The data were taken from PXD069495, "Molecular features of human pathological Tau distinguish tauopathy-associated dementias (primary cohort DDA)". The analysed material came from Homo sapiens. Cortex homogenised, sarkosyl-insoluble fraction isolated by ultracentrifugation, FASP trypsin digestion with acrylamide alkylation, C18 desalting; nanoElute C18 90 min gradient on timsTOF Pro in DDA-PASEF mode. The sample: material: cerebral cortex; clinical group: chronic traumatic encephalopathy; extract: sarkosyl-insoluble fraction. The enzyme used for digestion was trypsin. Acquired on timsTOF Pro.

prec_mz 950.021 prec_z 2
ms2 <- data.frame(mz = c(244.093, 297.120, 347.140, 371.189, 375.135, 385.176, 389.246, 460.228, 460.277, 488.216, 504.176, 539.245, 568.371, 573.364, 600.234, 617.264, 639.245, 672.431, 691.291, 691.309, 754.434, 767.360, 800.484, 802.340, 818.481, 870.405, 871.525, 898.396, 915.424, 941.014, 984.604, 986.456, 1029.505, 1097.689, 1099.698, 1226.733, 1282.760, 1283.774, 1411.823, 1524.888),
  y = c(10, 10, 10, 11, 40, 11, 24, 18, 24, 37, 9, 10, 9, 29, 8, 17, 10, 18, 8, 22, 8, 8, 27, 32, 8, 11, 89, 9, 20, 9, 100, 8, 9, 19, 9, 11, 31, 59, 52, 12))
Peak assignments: 389.246 is y3 | 460.277 is y4 | 573.364 is y5 | 672.431 is y6 | 800.484 is y7 | 871.525 is y8 | 984.604 is y9 | 1097.689 is y10 | 1282.760 is y12 | 1411.823 is y13 | 1524.888 is y14 | 375.135 is b3 | 488.216 is b4 | 617.264 is b5 | 802.340 is b7 | 915.424 is b8 | 754.434 is y14-NH3²⁺ | 818.481 is y15-NH3²⁺ | 600.234 is b5-NH3 | 898.396 is b8-NH3 | 347.140 is a3 | 941.014 is parent-H2O²⁺ | 244.093 is internal DQ
Peptide: MDQLEGQLLAQVLALEK, very strong
Elemental formula: C83H143N21O27S
Share of listed intensity explained: 73%
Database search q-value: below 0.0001
Protein match: Neuronal pentraxin receptor (NPTXR, O95502)
Precursor neutral mass: 1898.027 Da
Residues the ladder does not order: M1-Q3, G6-Q7, L15-K17